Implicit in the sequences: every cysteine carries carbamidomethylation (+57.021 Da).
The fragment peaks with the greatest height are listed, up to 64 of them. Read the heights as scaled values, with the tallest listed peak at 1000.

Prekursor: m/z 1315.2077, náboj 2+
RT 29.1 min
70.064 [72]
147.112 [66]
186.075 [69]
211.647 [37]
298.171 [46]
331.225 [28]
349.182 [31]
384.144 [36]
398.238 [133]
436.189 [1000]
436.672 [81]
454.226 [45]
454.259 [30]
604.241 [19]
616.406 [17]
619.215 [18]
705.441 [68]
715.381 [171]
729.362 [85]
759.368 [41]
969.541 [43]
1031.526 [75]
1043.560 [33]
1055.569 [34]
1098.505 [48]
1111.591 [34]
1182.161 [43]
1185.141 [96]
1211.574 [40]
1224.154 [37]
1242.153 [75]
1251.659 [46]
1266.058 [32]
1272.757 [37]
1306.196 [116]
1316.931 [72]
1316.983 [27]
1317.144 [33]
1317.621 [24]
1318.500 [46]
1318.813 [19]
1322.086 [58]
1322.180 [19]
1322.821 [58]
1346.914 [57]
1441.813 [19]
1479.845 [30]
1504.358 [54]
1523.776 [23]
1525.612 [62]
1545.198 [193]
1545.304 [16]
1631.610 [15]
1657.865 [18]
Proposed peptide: FLPISSSSAADIPVHIQIDAITALK, carrying a sodium ion in place of a proton (+21.982 Da) at an undetermined site
Posterior probability: 40%
Not ruled out: nothing close
What each peak is: 70.064 imm P; 147.112 y1; 616.406 y6; 1098.505 b11; 1185.141 y23++; 1211.574 b12; 1242.153 b24++; 1306.196 precursor-H2O++; 1657.865 b16

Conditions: Proteolysis: trypsin. The technique used to fragment the peptides was CID.